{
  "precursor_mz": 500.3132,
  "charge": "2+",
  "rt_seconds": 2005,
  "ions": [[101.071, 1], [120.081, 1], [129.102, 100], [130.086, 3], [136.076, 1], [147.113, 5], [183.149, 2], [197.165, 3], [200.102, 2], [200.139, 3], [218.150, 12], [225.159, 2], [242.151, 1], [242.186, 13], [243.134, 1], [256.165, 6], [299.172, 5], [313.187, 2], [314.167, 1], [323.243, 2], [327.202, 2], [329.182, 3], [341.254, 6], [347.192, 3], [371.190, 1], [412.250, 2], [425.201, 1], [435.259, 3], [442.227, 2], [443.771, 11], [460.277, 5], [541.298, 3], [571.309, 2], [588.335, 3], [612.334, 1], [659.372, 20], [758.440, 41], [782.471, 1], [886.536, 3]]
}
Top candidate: LKVAQLEAK (99%)
Modified residues: none
Formula: C45H82N12O13
Monoisotopic mass: 998.6124 Da
Intensity explained: 92%
Bonds covered: 8 of 8
Protein: Fibrinogen C-terminal domain-containing protein (FGG, A0ABI7YZQ5)
Neutral mass: 998.612 Da
Residues whose order the peaks leave open: none
Fragment ions:
| m/z | ion |
|---|---|
| 147.113 | y1 |
| 218.150 | y2 |
| 347.192 | y3 |
| 460.277 | y4 |
| 588.335 | y5 |
| 659.372 | y6 |
| 758.440 | y7 |
| 886.536 | y8 |
| 443.771 | y8(2+) |
| 242.186 | b2 |
| 341.254 | b3 |
| 782.471 | b7 |
| 129.102 | y1-H2O |
| 130.086 | y1-NH3 |
| 200.139 | y2-H2O |
| 329.182 | y3-H2O |
| 571.309 | y5-NH3 |
| 435.259 | y8-NH3(2+) |
| 225.159 | b2-NH3 |
| 323.243 | b3-H2O |
| 200.102 | internal AQ |
| 242.151 | internal QL |
| 243.134 | internal LE |
| 299.172 | internal VAQ |
| 313.187 | internal AQL |
| 371.190 | internal QLE |
| 442.227 | internal AQLE |
| 101.071 | Imm-Q |

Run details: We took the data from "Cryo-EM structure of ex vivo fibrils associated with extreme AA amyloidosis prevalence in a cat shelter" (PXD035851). organism=Felis catus. Recorded for this sample: strain: domestic short hair; material: kidney; health: AA amyloidosis with renal failure; setting: animal shelter. For digestion, trypsin was used. The measurements used Q Exactive as the mass spectrometer and HCD for fragmentation.